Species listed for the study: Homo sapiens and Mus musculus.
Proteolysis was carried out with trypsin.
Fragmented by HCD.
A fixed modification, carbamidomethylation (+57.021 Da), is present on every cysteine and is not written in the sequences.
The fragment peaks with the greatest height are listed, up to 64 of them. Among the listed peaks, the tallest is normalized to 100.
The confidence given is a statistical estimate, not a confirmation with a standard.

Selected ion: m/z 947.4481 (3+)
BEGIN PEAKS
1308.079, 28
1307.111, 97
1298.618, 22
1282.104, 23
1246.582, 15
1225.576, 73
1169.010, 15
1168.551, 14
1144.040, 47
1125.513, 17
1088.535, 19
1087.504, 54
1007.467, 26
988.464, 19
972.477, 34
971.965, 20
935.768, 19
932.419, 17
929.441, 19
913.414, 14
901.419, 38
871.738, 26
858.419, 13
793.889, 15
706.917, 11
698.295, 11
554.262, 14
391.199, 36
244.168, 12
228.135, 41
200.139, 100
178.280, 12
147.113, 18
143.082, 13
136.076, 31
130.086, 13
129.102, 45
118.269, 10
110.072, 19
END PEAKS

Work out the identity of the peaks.
200.139 [a2]; 1307.111 [y21^2]; 1225.576 [y20^2]; 1087.504 [y18^2]; 1144.040 [y19^2]; 129.102 [y1-H2O]; 228.135 [b2]; 901.419 [y7]; 391.199 [b3]; 136.076 [Imm-Y]; 1007.467 [y17^2]; 871.738 [y21^3]; 1282.104 [b21^2]; 971.965 [y16^2]; 110.072 [Imm-H]; 988.464 [y8]; 147.113 [y1]; 1125.513 [y9]; 1246.582 [b20^2]; 793.889 [b13^2]; 554.262 [b4]; 130.086 [y1-NH3]; 858.419 [b14^2]

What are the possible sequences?
NIYYLCAPNRHLAEHSPYYEAMK
Match probability: 99%